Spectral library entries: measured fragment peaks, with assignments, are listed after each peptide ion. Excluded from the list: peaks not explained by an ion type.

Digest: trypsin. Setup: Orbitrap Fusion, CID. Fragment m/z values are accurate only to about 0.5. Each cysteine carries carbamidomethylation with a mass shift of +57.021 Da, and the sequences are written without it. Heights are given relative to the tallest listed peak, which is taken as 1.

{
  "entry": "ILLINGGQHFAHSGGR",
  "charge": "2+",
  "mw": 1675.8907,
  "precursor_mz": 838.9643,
  "mz_array": [376.08,513.34,556.26,584.25,613.05,725.99,731.21,830.21,851.30,868.47,946.36,1053.51,1110.63,1164.58,1224.49,1225.54,1301.69,1337.64],
  "intensity_array": [0.22,0.64,0.43,0.28,0.59,1.00,0.38,0.99,0.24,0.30,0.37,0.29,0.48,0.24,0.75,0.23,0.32,0.33],
  "ion": ["y4","y5","y11++","y6","y12++","y14++","y7","parent-H2O++","y8-NH3","y8","b9","y10","y11","b11","y12","y12 isotope","b12","y13"]
}
Estimated confidence: confident

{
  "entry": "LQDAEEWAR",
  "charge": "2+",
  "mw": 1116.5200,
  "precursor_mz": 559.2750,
  "mz_array": [225.18,242.16,246.16,357.18,428.29,432.24,550.32,686.37,690.37,761.41,762.41,876.43,877.33],
  "intensity_array": [0.10,0.18,0.06,0.17,0.05,0.15,0.74,0.11,0.17,0.18,0.06,1.00,0.48],
  "ion": ["b2-NH3","b2","y2","b3","b4","y3","parent-H2O++","b6","y5","y6","y6 isotope","y7","y7 isotope"]
}
Estimated confidence: confident